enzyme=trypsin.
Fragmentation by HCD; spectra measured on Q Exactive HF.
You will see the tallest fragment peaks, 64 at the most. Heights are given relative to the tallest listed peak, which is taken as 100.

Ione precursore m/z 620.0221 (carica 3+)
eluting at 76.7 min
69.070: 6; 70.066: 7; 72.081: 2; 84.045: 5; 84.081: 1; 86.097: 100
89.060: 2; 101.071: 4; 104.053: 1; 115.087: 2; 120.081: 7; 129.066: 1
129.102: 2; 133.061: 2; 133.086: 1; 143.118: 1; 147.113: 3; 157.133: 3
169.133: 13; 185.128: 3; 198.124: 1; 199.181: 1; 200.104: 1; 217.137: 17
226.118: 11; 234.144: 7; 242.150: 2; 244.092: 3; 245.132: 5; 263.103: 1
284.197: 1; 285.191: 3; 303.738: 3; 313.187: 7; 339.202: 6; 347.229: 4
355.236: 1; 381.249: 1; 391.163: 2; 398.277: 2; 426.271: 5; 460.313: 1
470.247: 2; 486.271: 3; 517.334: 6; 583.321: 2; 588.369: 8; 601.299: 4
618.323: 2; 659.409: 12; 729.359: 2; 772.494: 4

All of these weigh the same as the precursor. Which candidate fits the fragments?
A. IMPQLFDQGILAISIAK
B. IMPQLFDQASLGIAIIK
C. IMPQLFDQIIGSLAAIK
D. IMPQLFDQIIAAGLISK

Answer: D, IMPQLFDQIIAAGLISK.

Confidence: high
Assigned peaks: 147.113 (y(1)+), 234.144 (y(2)+), 347.229 (y(3)+), 460.313 (y(4)+), 517.334 (y(5)+), 588.369 (y(6)+), 659.409 (y(7)+), 772.494 (y(8)+), 245.132 (b(2)+), 470.247 (b(4)+), 583.321 (b(5)+), 129.102 (y(1)-H2O+), 217.137 (a(2)+), 129.066 (int(AG)), 157.133 (int(IA-CO)), 185.128 (int(IA)), 198.124 (int(PQ-CO)), 200.104 (int(AAG)), 226.118 (int(PQ)), 242.150 (int(QL)), 244.092 (int(DQ)), 263.103 (int(FD)), 284.197 (int(GLI)), 313.187 (int(IAAG)), 339.202 (int(PQL)), 355.236 (int(QII)), 391.163 (int(FDQ)), 426.271 (int(QIIA)), 486.271 (int(PQLF)), 601.299 (int(PQLFD)), 729.359 (int(PQLFDQ)), 70.066 (immonium P), 84.045 (immonium Q-NH3), 84.081 (immonium K-NH3), 86.097 (immonium L/I), 101.071 (immonium Q), 104.053 (immonium M), 120.081 (immonium F)